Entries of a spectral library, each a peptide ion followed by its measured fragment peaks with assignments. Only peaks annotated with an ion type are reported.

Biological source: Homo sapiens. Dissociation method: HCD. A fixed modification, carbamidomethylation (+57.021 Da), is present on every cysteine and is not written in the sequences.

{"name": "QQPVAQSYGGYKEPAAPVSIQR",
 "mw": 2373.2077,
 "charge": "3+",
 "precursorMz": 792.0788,
 "peak_mz": [938.540, 699.414, 239.114, 240.097, 136.076, 175.119, 101.071, 240.135, 1067.585, 1059.559, 257.124, 770.452, 102.055, 961.491, 268.165, 503.295, 1195.683, 337.150, 396.223, 483.254, 841.486, 436.218, 286.149],
 "rel": [100, 47, 31, 31, 30, 27, 25, 19, 18, 17, 17, 17, 15, 12, 11, 10, 10, 9, 8, 8, 8, 8, 7],
 "ann": ["y9", "y6", "b2-H2O", "b2-NH3", "immonium Y", "y1", "a1", "int(PAA)", "y10", "y20^2+", "b2", "y7", "immonium E", "y18^2+", "int(PVA)", "y4", "y11", "b3-NH3", "int(QPVA)", "int(PVAQS)", "y8", "b4-NH3", "y2-NH3"]}
Assignment confidence: confident